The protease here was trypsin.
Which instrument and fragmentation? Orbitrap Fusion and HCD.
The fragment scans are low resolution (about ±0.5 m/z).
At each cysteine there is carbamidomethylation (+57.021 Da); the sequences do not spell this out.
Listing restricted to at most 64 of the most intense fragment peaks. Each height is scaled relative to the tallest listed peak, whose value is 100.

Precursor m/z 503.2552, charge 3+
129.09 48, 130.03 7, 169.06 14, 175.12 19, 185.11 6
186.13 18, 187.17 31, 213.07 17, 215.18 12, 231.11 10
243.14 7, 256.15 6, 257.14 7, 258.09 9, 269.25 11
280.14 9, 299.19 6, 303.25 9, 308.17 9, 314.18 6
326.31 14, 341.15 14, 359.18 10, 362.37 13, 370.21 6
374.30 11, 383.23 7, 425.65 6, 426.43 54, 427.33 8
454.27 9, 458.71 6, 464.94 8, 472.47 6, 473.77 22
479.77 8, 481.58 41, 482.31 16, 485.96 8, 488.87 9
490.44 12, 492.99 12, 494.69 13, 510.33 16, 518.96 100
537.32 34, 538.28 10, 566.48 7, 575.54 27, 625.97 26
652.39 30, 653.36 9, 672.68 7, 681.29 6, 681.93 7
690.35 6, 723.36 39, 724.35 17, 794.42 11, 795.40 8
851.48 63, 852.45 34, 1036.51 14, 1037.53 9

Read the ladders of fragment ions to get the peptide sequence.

With a charge of 3+, the precursor at m/z 503.2552 amounts to 1506.744 Da as a neutral molecule.

y ions: C-terminus first, starting mass water plus a proton (19.018):
y1 175.12: +156.10 = R
y2 303.25: +128.13 = K/Q
y3 374.30: +71.05 = A
y4 537.32: +163.02 = Y
y5 652.39: +115.07 = D
y6 723.36: +70.97 = A
y7 794.42: +71.06 = A
y8 851.48: +57.06 = G
y10 1036.51: +185.03 = a gap that fits A + N, or G + K/Q (order open)
MH+ exceeds the last y ion by 471.24, corresponding to an unassigned stretch

The b series is read from the N-terminus and starts from a proton (1.007):
b? 129.09: +128.08 = a gap that fits K/Q, or A + G (order open)
b? 258.09: +129.00 = E
b? 359.18: +101.09 = T

Between the cleavages of b 359.18 and y 1036.51, by the precursor mass: 113.07 = L/I

What the steps support is [128.08 Da]ETL[185.03 Da]GAADYA(K/Q)R; they leave the rest open. Read L as L or I.

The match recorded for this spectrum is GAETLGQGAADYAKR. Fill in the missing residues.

GA weighs 128.059, for the gap of 128.08.
GQ weighs 185.080, for the gap of 185.03.
The peptide's calculated mass is 1506.743 Da.

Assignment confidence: very high
Annotated peaks:
129.09 → b2
175.12 → y1
258.09 → b3
269.25 → y4++
303.25 → y2
341.15 → b4-H2O
359.18 → b4
362.37 → y6++
374.30 → y3
426.43 → y8++
454.27 → b5-H2O
490.44 → y9++
518.96 → y10++
537.32 → y4
538.28 → y4 iso1
566.48 → y11-H2O++
575.54 → y11++
625.97 → y12++
652.39 → y5
653.36 → y5 iso1
690.35 → y13++
723.36 → y6
724.35 → y6 iso1
794.42 → y7
795.40 → y7 iso1
851.48 → y8
852.45 → y8 iso1
1036.51 → y10
1037.53 → y10 iso1